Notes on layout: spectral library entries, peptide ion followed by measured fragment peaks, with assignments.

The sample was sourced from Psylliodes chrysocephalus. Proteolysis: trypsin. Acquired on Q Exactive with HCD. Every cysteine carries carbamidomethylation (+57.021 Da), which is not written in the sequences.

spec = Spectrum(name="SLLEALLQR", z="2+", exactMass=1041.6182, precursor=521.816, peakList={
    84.04: (4, "Imm-E-18"),
    86.10: (82, "Imm-L/I"),
    102.06: (7, "Imm-E"),
    110.07: 4,
    120.08: 15,
    129.10: 4,
    136.08: 15,
    143.12: 8,
    147.11: 7,
    159.09: 26,
    165.05: 7,
    173.13: (100, "a2"),
    175.12: (12, "y1"),
    182.08: 16,
    187.09: 5,
    199.18: (10, "internal LL-28"),
    200.14: 4,
    201.12: (80, "b2"),
    213.09: 5,
    215.14: (20, "internal LE-28"),
    227.17: (5, "internal LL"),
    233.13: 6,
    243.13: (24, "internal LE"),
    261.12: 4,
    286.15: (4, "y2-17"),
    303.18: (9, "y2"),
    312.16: 6,
    314.17: (9, "internal LEA"),
    314.21: (15, "b3"),
    351.13: 8,
    377.20: 3,
    395.19: 6,
    413.20: 4,
    415.24: 4,
    416.26: (16, "y3"),
    529.35: (19, "y4"),
    591.34: 3,
    600.38: (56, "y5"),
    729.43: (59, "y6"),
    842.51: (48, "y7")
})
Probability: 0.99

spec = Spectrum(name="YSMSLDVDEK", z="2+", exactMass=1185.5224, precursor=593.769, peakList={
    84.08: (8, "Imm-K-17"),
    86.10: (23, "Imm-L/I"),
    101.07: 8,
    104.05: (31, "Imm-M"),
    129.10: (21, "y1-18"),
    130.09: (12, "y1-17"),
    136.08: (100, "Imm-Y"),
    147.11: (27, "y1"),
    178.09: 10,
    184.11: 9,
    195.08: 16,
    212.10: 26,
    223.11: (45, "a2"),
    228.13: 7,
    233.09: (8, "b2-18"),
    251.10: (30, "b2"),
    257.16: 7,
    258.14: (21, "y2-18"),
    275.17: 13,
    276.15: 12,
    292.09: 13,
    309.12: 11,
    388.25: 15,
    391.18: (12, "y3"),
    480.26: 10,
    490.25: (12, "y4"),
    501.34: 15,
    536.31: 25,
    576.30: 23,
    584.82: 7,
    600.41: 7,
    601.41: 9,
    605.28: (13, "y5"),
    718.36: (12, "y6"),
    729.47: 9,
    805.39: (33, "y7"),
    860.51: 15,
    936.43: (24, "y8"),
    974.55: 10,
    1023.47: (21, "y9")
})
Probability: 0.99

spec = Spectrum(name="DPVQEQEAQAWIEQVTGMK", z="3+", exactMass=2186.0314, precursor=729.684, peakList={
    159.09: (77, "Imm-W"),
    173.13: 73,
    199.18: 34,
    201.12: 100,
    227.18: 23,
    314.21: 95,
    335.17: (16, "y3"),
    413.68: 16,
    427.29: 18,
    431.26: 12,
    436.22: (24, "y4"),
    440.22: (12, "b4"),
    449.20: 15,
    546.29: (18, "y9^2"),
    591.30: 16,
    659.38: 23,
    663.35: (17, "y6"),
    697.31: (13, "b6"),
    704.38: 39,
    772.46: 22,
    774.38: (11, "y7-18"),
    792.39: (65, "y7"),
    817.47: 36,
    826.36: (35, "b7"),
    894.54: 26,
    897.39: (23, "b8"),
    900.52: 14,
    901.50: 33,
    905.48: (49, "y8"),
    1025.45: (12, "b9"),
    1031.56: 26,
    1032.54: 79,
    1041.60: 13,
    1091.56: (26, "y9"),
    1096.49: (28, "b10"),
    1144.64: 14,
    1145.63: 42,
    1162.60: (16, "y10"),
    1257.72: 12,
    1258.71: 33
})
Probability: 0.99

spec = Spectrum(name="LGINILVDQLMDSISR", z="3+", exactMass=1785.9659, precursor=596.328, peakList={
    133.06: 5,
    147.11: 4,
    175.12: (11, "y1"),
    183.15: 4,
    185.16: 5,
    201.12: (20, "internal SI"),
    215.10: (4, "internal VD"),
    227.17: (4, "internal IL"),
    228.13: (13, "internal IN"),
    235.11: 12,
    244.09: (19, "internal DQ"),
    262.15: (11, "y2"),
    263.10: 5,
    285.15: (5, "internal GIN"),
    305.13: 12,
    320.12: 5,
    334.14: 11,
    341.22: (11, "internal INI"),
    398.24: (25, "b4"),
    462.27: (52, "y4"),
    466.30: 6,
    483.33: (5, "a5"),
    494.30: (13, "b5-17"),
    511.32: (31, "b5"),
    575.32: 6,
    577.29: (85, "y5"),
    610.39: 4,
    618.32: 5,
    620.26: 5,
    624.41: (17, "b6"),
    677.30: 11,
    708.33: (100, "y6"),
    723.47: (6, "b7"),
    732.82: 8,
    821.42: (29, "y7"),
    838.49: 4,
    932.45: (5, "y8-17"),
    949.53: (5, "b9-17"),
    966.56: (11, "b9"),
    1064.50: (13, "y9")
})
Probability: 0.99